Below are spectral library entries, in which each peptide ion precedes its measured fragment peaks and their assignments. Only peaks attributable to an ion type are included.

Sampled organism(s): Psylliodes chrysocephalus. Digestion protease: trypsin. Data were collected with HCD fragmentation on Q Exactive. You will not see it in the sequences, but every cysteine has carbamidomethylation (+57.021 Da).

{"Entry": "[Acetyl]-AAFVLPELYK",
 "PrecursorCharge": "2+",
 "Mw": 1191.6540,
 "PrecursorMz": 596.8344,
 "peaks": [[86.10, 32, "imm L/I"], [114.06, 2, "b1"], [120.08, 100, "imm F"], [129.10, 5, "y1-H2O"], [130.09, 2, "y1-NH3"], [136.08, 6, "imm Y"], [147.11, 6, "y1"], [185.09, 23, "b2"], [191.12, 15, "internal AF-CO"], [211.14, 1, "internal LP"], [219.11, 8, "internal AF"], [219.15, 15, "internal FV-CO"], [227.10, 10, "internal PE"], [247.14, 9, "internal FV"], [304.17, 16, "a3"], [310.18, 11, "y2"], [318.18, 5, "internal AFV"], [332.16, 47, "b3"], [340.19, 19, "internal LPE"], [423.26, 11, "y3"], [431.23, 12, "b4"], [439.26, 3, "internal VLPE"], [453.27, 4, "internal LPEL"], [503.25, 6, "internal PELY"], [649.36, 47, "y5"], [744.42, 2, "y6-H2O"], [762.44, 35, "y6"], [861.51, 25, "y7"]]}
How sure: almost certain, 99%

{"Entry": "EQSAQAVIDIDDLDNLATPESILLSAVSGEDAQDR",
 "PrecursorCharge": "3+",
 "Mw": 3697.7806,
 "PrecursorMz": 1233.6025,
 "peaks": [[290.15, 8, "y2"], [296.12, 17, "internal PES-H2O"], [314.13, 18, "internal PES"], [398.17, 11, "b4-H2O"], [427.22, 12, "internal PESI"], [489.24, 25, "y4"], [526.22, 8, "b5-H2O"], [540.30, 17, "internal PESIL"], [544.23, 8, "b5"], [597.26, 23, "b6-H2O"], [604.27, 24, "y5"], [615.27, 17, "b6"], [653.39, 11, "internal PESILL"], [696.33, 19, "b7-H2O"], [714.34, 31, "b7"], [733.31, 12, "y6"], [790.33, 82, "y7"], [809.42, 10, "b8-H2O"], [827.43, 27, "b8"], [877.36, 100, "y8"], [893.95, 18, "y17++"], [942.45, 14, "b9"], [976.43, 72, "y9"], [1047.47, 49, "y10"], [1055.53, 14, "b10"], [1134.50, 88, "y11"], [1247.59, 46, "y12"], [1360.67, 39, "y13"], [1722.82, 9, "b16-H2O"], [1786.88, 51, "y17"]]}
How sure: almost certain, 99%

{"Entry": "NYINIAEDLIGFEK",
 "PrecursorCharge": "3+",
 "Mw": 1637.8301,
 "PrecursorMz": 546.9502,
 "peaks": [[120.08, 31, "imm F"], [129.10, 17, "y1-H2O"], [136.08, 17, "imm Y"], [147.11, 19, "y1"], [171.11, 10, "internal IG"], [177.10, 12, "internal GF-CO"], [200.14, 10, "internal IN-CO"], [201.09, 10, "internal AE"], [205.10, 11, "internal GF"], [228.13, 25, "internal IN"], [245.08, 9, "internal ED"], [250.12, 43, "a2"], [258.14, 20, "y2-H2O"], [276.16, 19, "y2"], [278.11, 35, "b2"], [316.11, 9, "internal AED"], [341.22, 9, "internal INI"], [391.20, 33, "b3"], [423.22, 14, "y3"], [480.24, 100, "y4"], [505.24, 36, "b4"], [593.33, 56, "y5"], [601.30, 9, "b5-NH3"], [618.32, 38, "b5"], [689.36, 16, "b6"], [821.44, 26, "y7"], [950.48, 31, "y8"], [1021.53, 14, "y9"]]}
How sure: almost certain, 99%